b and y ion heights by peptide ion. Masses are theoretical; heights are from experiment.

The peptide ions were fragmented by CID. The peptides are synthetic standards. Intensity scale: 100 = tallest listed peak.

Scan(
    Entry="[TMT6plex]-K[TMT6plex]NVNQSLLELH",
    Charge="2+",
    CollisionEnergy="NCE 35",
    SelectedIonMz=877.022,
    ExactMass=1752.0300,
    peakList={269.161: (1, "y2"), 398.203: (1, "y3"), 511.287: (2, "y4"), 521.824: (3, "b5^2"), 565.340: (8, "b6^2"), 587.428: (2, "b1"), 621.882: (21, "b7^2"), 678.424: (28, "b8^2"), 701.471: (1, "b2"), 711.404: (2, "y6"), 742.945: (100, "b9^2"), 799.488: (89, "b10^2"), 800.539: (6, "b3"), 914.582: (2, "b4"), 953.505: (1, "y8"), 1042.641: (4, "b5"), 1129.673: (3, "b6"), 1166.616: (1, "y10"), 1242.757: (6, "b7"), 1355.841: (8, "b8"), 1484.884: (10, "b9"), 1597.968: (11, "b10")}
)

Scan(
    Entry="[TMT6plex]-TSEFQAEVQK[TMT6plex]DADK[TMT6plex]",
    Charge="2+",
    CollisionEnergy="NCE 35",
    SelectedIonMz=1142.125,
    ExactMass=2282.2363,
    peakList={331.218: (2, "b1"), 376.276: (44, "y1"), 418.250: (3, "b2"), 491.303: (4, "y2"), 547.292: (18, "b3"), 562.340: (45, "y3"), 631.379: (3, "y7^2"), 677.367: (8, "y4"), 694.361: (12, "b4"), 695.901: (4, "y8^2"), 731.419: (3, "y9^2"), 795.449: (4, "y10^2"), 803.946: (4, "b10^2"), 822.419: (26, "b5"), 861.459: (51, "b11^2"), 868.983: (17, "y11^2"), 893.457: (20, "b6"), 896.978: (9, "b12^2"), 933.504: (6, "y12^2"), 954.491: (100, "b13^2"), 977.020: (13, "y13^2"), 1022.499: (45, "b7"), 1034.625: (17, "y5"), 1121.568: (21, "b8"), 1162.683: (13, "y6"), 1249.626: (15, "b9"), 1261.752: (28, "y7"), 1390.794: (14, "y8"), 1461.831: (19, "y9"), 1589.890: (6, "y10"), 1606.884: (9, "b10"), 1721.911: (54, "b11"), 1736.958: (9, "y11"), 1792.948: (5, "b12"), 1866.001: (2, "y12"), 1907.975: (57, "b13"), 1953.033: (5, "y13")}
)

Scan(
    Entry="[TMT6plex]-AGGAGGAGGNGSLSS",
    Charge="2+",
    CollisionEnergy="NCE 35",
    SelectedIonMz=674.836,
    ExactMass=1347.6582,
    peakList={301.207: (18, "b1"), 306.166: (18, "y3"), 393.198: (9, "y4"), 415.250: (18, "b3"), 450.219: (36, "y5"), 486.287: (55, "b4"), 543.309: (36, "b5"), 564.262: (27, "y6"), 600.330: (100, "b6"), 621.284: (73, "y7"), 728.389: (55, "b8"), 749.342: (18, "y9"), 785.410: (36, "b9"), 806.364: (18, "y10"), 863.385: (45, "y11"), 899.453: (73, "b10"), 956.475: (27, "b11"), 1043.507: (82, "b12"), 1048.465: (18, "y14"), 1156.591: (91, "b13")}
)

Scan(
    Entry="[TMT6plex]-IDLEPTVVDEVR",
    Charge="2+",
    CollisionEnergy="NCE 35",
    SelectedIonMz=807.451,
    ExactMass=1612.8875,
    peakList={274.187: (25, "y2"), 343.254: (12, "b1"), 403.230: (37, "y3"), 457.751: (5, "y8^2"), 458.281: (85, "b2"), 518.257: (3, "y4"), 571.365: (19, "b3"), 617.325: (5, "y5"), 700.408: (100, "b4"), 716.394: (2, "y6"), 797.461: (2, "b5"), 898.508: (8, "b6"), 914.494: (89, "y8"), 997.577: (19, "b7"), 1043.537: (17, "y9"), 1096.645: (15, "b8"), 1156.621: (77, "y10"), 1211.672: (55, "b9"), 1271.648: (35, "y11"), 1340.715: (35, "b10"), 1439.783: (11, "b11")}
)

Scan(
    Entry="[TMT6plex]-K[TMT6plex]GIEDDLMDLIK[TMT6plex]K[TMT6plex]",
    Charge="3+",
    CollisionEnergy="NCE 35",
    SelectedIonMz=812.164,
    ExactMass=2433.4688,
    peakList={367.270: (6, "y2^2"), 376.276: (23, "y1"), 379.270: (3, "b3^2"), 423.812: (4, "y3^2"), 443.792: (4, "b4^2"), 480.355: (100, "y4^2"), 501.305: (20, "b5^2"), 537.868: (10, "y5^2"), 558.819: (31, "b6^2"), 587.428: (13, "b1"), 603.388: (8, "y6^2"), 615.361: (10, "b7^2"), 644.450: (5, "b2"), 659.930: (47, "y7^2"), 680.881: (17, "b8^2"), 717.444: (31, "y8^2"), 733.534: (30, "y2"), 738.394: (61, "b9^2"), 757.534: (8, "b3"), 774.957: (17, "y9^2"), 794.936: (26, "b10^2"), 839.479: (4, "y10^2"), 846.618: (17, "y3"), 851.479: (10, "b11^2"), 886.576: (9, "b4"), 896.021: (3, "y11^2"), 924.531: (18, "y12^2"), 959.702: (20, "y4"), 1001.603: (87, "b5"), 1030.107: (33, "b12^2"), 1074.729: (13, "y5"), 1116.630: (37, "b6"), 1205.769: (4, "y6"), 1229.714: (3, "b7"), 1318.853: (11, "y7"), 1360.755: (3, "b8"), 1433.880: (8, "y8"), 1475.782: (29, "b9"), 1588.866: (2, "b10"), 1701.950: (3, "b11")}
)

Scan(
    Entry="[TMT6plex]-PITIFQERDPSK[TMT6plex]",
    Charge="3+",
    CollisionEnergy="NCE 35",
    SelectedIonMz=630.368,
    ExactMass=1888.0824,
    peakList={280.684: (2, "y3^2"), 376.276: (13, "y1"), 416.248: (16, "y5^2"), 440.307: (5, "b2"), 463.308: (5, "y2"), 480.769: (1, "y6^2"), 541.355: (7, "b3"), 544.799: (2, "y7^2"), 560.361: (74, "y3"), 607.858: (10, "b8^2"), 618.333: (6, "y8^2"), 654.439: (11, "b4"), 665.372: (100, "b9^2"), 674.875: (3, "y9^2"), 675.387: (10, "y4"), 725.399: (13, "y10^2"), 757.414: (3, "b11^2"), 781.941: (8, "y11^2"), 801.507: (6, "b5"), 831.489: (17, "y5"), 929.566: (4, "b6"), 1058.608: (5, "b7"), 1329.736: (1, "b9")}
)

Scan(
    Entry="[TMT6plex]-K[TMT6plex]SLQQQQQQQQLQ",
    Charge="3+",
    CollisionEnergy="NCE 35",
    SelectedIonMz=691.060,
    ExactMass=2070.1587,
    peakList={260.160: (7, "y2"), 388.219: (2, "y3"), 394.276: (2, "b3^2"), 458.305: (5, "b4^2"), 516.278: (3, "y4"), 522.334: (5, "b5^2"), 586.364: (10, "b6^2"), 587.428: (3, "b1"), 644.336: (10, "y5"), 650.393: (20, "b7^2"), 674.460: (14, "b2"), 714.422: (15, "b8^2"), 772.395: (3, "y6"), 778.451: (32, "b9^2"), 842.481: (32, "b10^2"), 900.453: (2, "y7"), 906.510: (80, "b11^2"), 963.052: (100, "b12^2")}
)

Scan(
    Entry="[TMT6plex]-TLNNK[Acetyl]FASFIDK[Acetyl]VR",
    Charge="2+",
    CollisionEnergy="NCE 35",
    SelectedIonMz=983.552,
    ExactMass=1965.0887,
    peakList={331.218: (11, "b1"), 444.293: (100, "y3"), 530.803: (5, "b7^2"), 558.345: (25, "b3"), 559.320: (22, "y4"), 647.861: (2, "y10^2"), 672.388: (27, "b4"), 704.883: (1, "y11^2"), 819.472: (22, "y6"), 842.493: (35, "b5"), 906.504: (31, "y7"), 977.541: (12, "y8"), 989.562: (14, "b6"), 1060.599: (29, "b7"), 1124.610: (27, "y9"), 1147.631: (9, "b8"), 1294.699: (18, "b9"), 1407.783: (2, "b10"), 1408.758: (36, "y11"), 1522.801: (25, "y12"), 1635.885: (6, "y13"), 1791.984: (1, "b13")}
)

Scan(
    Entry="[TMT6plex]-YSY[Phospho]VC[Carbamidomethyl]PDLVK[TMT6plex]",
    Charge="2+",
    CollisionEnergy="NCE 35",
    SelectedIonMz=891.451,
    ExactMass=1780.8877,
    peakList={376.276: (58, "y1"), 393.234: (19, "b1"), 475.344: (17, "y2"), 480.266: (7, "b2"), 480.773: (3, "y6^2"), 588.428: (100, "y3"), 695.338: (1, "y9^2"), 703.455: (4, "y4"), 723.295: (8, "b3"), 800.508: (40, "y5"), 822.364: (21, "b4"), 960.539: (17, "y6"), 982.394: (22, "b5"), 1059.607: (7, "y7"), 1079.447: (1, "b6"), 1194.474: (39, "b7"), 1302.637: (2, "y8"), 1307.558: (5, "b8"), 1389.669: (11, "y9"), 1406.626: (10, "b9")}
)

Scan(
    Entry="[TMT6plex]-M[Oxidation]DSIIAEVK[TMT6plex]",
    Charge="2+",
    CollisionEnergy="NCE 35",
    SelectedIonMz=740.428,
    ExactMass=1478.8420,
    peakList={376.276: (60, "y1"), 377.206: (14, "b1"), 394.758: (2, "y5^2"), 475.344: (66, "y2"), 492.233: (36, "b2"), 552.329: (1, "y8^2"), 579.265: (11, "b3"), 604.387: (30, "y3"), 675.424: (59, "y4"), 692.349: (32, "b4"), 788.508: (50, "y5"), 805.433: (30, "b5"), 876.470: (19, "b6"), 901.592: (15, "y6"), 988.624: (100, "y7"), 1005.512: (38, "b7"), 1103.651: (24, "y8"), 1104.581: (37, "b8")}
)

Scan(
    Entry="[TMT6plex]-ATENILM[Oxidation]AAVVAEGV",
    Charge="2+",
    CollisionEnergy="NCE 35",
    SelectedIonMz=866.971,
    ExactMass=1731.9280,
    peakList={301.207: (4, "b1"), 375.187: (7, "y4"), 474.256: (11, "y5"), 573.324: (9, "y6"), 644.361: (2, "y7"), 645.341: (4, "b4"), 715.398: (100, "y8"), 758.425: (13, "b5"), 975.518: (4, "y10"), 1018.544: (5, "b7"), 1089.581: (4, "b8"), 1160.618: (22, "b9"), 1259.687: (33, "b10"), 1358.755: (22, "b11")}
)

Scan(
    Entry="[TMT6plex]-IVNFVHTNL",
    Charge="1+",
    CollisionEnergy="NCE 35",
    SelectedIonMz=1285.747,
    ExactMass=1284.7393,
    peakList={442.323: (5, "b2"), 484.251: (3, "y4"), 556.366: (23, "b3"), 703.434: (59, "b4"), 730.388: (2, "y6"), 802.502: (100, "b5"), 844.431: (8, "y7"), 939.561: (62, "b6"), 943.500: (11, "y8"), 1040.609: (42, "b7"), 1154.652: (36, "b8")}
)